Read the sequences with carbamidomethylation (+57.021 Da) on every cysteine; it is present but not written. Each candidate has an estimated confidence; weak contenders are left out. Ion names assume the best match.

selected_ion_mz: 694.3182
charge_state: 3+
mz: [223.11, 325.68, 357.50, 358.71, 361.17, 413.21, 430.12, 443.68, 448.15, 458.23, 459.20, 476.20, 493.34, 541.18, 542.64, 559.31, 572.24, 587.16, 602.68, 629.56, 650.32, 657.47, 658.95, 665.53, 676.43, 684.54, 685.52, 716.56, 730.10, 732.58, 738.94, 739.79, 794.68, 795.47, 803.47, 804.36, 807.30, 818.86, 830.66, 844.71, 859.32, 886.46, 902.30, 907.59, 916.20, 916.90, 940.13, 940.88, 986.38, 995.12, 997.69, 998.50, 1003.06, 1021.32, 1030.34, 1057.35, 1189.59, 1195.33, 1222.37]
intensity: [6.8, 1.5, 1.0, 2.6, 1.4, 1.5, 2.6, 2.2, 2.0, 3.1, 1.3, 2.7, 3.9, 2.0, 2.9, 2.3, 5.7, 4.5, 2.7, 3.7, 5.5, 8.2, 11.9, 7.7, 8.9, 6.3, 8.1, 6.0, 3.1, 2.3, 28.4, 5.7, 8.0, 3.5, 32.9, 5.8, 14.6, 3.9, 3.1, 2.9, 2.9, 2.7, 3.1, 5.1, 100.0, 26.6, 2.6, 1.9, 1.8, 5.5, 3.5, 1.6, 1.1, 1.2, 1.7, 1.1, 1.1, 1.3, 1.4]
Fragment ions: -
Assignment: no peptide assigned

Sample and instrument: The biological source of the sample is Arabidopsis thaliana. Peptides were generated by digestion with trypsin. Instrument for these spectra: LTQ Orbitrap Velos. The fragment scans are low resolution (about ±0.5 m/z).